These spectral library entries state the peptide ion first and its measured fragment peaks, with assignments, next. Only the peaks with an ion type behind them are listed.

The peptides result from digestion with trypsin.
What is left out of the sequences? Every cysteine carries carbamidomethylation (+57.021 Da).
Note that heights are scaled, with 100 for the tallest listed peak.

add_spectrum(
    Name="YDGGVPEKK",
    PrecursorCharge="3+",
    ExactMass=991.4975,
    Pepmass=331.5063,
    peak_mz=[70.07, 72.08, 74.06, 84.04, 84.08, 88.04, 129.10, 130.09, 136.08, 145.06, 147.11, 173.06, 197.13, 199.11, 227.10, 230.08, 242.15, 251.10, 251.15, 257.20, 275.21, 279.10, 355.20, 386.24, 501.30],
    h=[15, 47, 3, 3, 20, 4, 31, 9, 100, 4, 13, 7, 3, 5, 9, 21, 4, 4, 12, 5, 15, 4, 6, 5, 28],
    ann=["imm(P)", "imm(V)", "y(1)²⁺", "imm(E-H2O)", "imm(K-NH3)", "imm(D)", "y(1)-H2O", "y(1)-NH3", "imm(Y)", "internal DG-CO", "y(1)", "internal DG", "internal VP", "internal PE-CO", "internal PE", "internal DGG", "y(4)-H2O²⁺", "a(2)", "y(4)²⁺", "y(2)-H2O", "y(2)", "b(2)", "internal PEK", "y(3)-H2O", "y(4)"]
)
Match probability: 98%

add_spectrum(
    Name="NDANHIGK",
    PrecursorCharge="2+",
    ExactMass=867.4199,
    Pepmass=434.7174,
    peak_mz=[84.08, 86.10, 87.06, 88.04, 110.07, 129.10, 130.09, 147.11, 186.12, 202.08, 204.13, 213.05, 230.08, 252.11, 284.09, 301.11, 317.22, 320.18, 323.15, 365.19, 377.70, 426.20, 438.17, 454.28, 552.22, 568.32, 639.35, 754.38],
    h=[48, 40, 89, 100, 35, 46, 18, 28, 13, 31, 59, 12, 41, 13, 6, 13, 22, 15, 26, 10, 16, 17, 10, 16, 6, 19, 27, 17],
    ann=["imm(K-NH3)", "imm(L/I)", "a(1)", "imm(D)", "imm(H)", "y(1)-H2O", "y(1)-NH3", "y(1)", "y(2)-H2O", "a(2)", "y(2)", "b(2)-NH3", "b(2)", "internal NH", "b(3)-NH3", "b(3)", "y(3)", "y(6)²⁺", "internal ANH", "internal NHI", "y(7)²⁺", "p-NH3²⁺", "internal DANH", "y(4)", "b(5)", "y(5)", "y(6)", "y(7)"]
)
Match probability: 99%

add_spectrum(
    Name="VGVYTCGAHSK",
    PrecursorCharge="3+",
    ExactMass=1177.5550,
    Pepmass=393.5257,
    peak_mz=[84.08, 110.07, 129.10, 130.09, 133.04, 136.08, 147.11, 157.10, 225.10, 234.14, 237.12, 265.12, 330.15, 353.19, 371.20, 380.67, 426.15, 462.21, 499.26, 659.29, 742.33, 760.34, 923.41],
    h=[8, 13, 59, 5, 7, 100, 9, 26, 5, 10, 16, 10, 4, 4, 10, 5, 4, 9, 18, 26, 4, 29, 12],
    ann=["imm(K-NH3)", "imm(H)", "a(2)", "y(1)-NH3", "imm(C(cam))", "imm(Y)", "y(1)", "b(2)", "internal HS", "y(2)", "internal YT-CO", "internal YT", "y(6)²⁺", "y(3)-H2O", "y(3)", "y(7)²⁺", "internal CGAH", "y(8)²⁺", "y(5)", "y(6)", "y(7)-H2O", "y(7)", "y(8)"]
)
Match probability: 99%

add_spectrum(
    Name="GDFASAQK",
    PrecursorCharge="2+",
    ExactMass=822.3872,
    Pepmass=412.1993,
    peak_mz=[120.08, 147.11, 173.06, 326.18, 433.23, 504.28, 634.33, 651.35],
    h=[64, 27, 17, 37, 72, 100, 17, 95],
    ann=["imm(F)", "y(1)", "b(2)", "y(6)²⁺", "y(4)", "y(5)", "y(6)-NH3", "y(6)"]
)
Match probability: 95%